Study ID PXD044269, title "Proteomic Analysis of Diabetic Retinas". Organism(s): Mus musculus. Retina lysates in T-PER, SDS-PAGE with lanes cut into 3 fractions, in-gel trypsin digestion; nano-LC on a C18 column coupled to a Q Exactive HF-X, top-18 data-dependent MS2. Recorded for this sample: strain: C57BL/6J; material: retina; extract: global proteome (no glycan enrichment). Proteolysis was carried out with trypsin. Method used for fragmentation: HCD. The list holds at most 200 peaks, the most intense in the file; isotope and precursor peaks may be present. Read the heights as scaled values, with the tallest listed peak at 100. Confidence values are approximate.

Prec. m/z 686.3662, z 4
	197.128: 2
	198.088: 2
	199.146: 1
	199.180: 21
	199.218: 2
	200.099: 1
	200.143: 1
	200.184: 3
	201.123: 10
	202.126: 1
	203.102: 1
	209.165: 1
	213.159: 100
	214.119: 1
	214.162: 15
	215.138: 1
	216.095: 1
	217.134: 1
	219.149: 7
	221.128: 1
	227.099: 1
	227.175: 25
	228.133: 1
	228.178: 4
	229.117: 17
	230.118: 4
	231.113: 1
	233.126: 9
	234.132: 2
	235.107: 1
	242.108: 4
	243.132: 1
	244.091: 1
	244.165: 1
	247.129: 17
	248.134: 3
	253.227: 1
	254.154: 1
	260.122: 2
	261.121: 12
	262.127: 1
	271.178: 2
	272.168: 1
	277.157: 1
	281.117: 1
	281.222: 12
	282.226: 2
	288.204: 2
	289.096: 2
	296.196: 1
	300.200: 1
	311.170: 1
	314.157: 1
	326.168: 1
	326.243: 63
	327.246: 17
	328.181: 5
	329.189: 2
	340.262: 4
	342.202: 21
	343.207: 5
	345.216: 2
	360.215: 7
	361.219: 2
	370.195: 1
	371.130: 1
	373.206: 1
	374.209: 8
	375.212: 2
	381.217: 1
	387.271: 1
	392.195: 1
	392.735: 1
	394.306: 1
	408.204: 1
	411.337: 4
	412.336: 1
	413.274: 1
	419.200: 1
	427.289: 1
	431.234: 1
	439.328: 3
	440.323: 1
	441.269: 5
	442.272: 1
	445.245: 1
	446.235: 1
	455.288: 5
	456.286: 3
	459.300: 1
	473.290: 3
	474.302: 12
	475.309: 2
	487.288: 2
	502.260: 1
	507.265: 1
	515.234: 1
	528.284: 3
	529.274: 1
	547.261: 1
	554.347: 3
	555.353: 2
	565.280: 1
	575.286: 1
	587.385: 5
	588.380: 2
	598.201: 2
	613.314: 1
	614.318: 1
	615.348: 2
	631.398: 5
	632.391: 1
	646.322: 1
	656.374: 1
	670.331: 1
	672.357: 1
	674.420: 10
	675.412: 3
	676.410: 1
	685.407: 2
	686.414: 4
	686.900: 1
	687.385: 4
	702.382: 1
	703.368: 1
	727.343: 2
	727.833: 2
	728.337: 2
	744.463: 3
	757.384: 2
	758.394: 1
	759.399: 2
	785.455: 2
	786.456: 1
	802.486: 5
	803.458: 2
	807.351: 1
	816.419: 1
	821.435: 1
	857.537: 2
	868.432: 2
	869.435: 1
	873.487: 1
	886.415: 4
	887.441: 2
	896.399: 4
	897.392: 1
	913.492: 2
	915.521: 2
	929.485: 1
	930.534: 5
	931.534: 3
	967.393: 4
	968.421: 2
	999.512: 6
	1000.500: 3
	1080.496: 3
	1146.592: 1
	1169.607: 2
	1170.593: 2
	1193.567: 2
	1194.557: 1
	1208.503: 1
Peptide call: FVPYLIAGIQHGC[+57.0215]QDIGAQSLSVLR
Estimated probability: 90%
Mods: carbamidomethylation on C13 | Chemical formula: C123H196N34O35S | Theoretical neutral mass: 2741.4323 Da | From protein: Inosine-5'-monophosphate dehydrogenase 1 (Impdh1, P50096) | Residues: 456-480 | Residues the ladder does not order: F1-Y4, L5-I16, G17-A18, L24-R25
What each peak is:
y4	474.302
y6	674.420
a2	219.149
y5	587.385
y9	930.534
y7	802.486
y9 iso1	931.534
y7-NH3	785.455
y4 iso1	475.309
y2-NH3	271.178
y2	288.204
y3	387.271
y7-NH3 iso1	786.456
b4	507.265
y7-H2O^2+	392.735